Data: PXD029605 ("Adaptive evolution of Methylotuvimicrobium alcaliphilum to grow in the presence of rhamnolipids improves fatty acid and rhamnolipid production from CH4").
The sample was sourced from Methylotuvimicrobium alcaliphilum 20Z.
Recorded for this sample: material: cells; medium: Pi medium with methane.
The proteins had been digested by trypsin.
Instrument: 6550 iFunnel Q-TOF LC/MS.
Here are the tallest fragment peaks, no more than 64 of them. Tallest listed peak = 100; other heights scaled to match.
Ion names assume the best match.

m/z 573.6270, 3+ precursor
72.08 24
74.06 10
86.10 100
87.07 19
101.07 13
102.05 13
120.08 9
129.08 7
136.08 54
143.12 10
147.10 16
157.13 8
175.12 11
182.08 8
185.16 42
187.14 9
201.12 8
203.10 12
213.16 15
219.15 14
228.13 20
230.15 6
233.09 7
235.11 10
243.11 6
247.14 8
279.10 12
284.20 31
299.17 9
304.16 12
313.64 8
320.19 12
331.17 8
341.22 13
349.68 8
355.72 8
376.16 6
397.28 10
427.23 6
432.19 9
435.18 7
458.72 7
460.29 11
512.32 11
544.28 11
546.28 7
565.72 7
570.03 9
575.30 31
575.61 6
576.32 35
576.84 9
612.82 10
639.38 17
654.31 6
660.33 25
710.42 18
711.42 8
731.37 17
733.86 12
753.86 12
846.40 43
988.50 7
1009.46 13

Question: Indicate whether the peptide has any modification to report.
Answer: Negative.

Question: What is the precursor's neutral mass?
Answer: The neutral mass is 1717.859 Da, from (m/z − 1.00728) × 3.

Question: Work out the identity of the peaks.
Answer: immonium V = 72.08; immonium L/I = 86.10; immonium Q = 101.07; immonium E = 102.05; immonium Y = 136.08; y1 = 175.12; a2 = 185.16; b2 = 213.16; internal-IGG = 228.13; internal-AY = 235.11; internal-GGQ = 243.11; internal-YD = 279.10; b3 = 284.20; internal-AIGG = 299.17; y2 = 304.16; internal-VAIG = 341.22; b4 = 397.28; y4 = 546.28; b7 = 639.38; y5 = 660.33; b8 = 710.42; y6 = 731.37; y14++ = 753.86; y7 = 846.40; b10 = 988.50; y8 = 1009.46

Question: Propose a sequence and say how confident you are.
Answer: IVAIGGQAYDANELER, 99%

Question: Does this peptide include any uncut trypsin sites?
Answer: No missed cleavages.

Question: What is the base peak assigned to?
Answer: m/z 86.10 represents immonium L/I, namely the immonium ion of leucine or isoleucine.

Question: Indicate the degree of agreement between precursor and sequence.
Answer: m/z calculated: 573.6284. Resulting error: -2.5 ppm.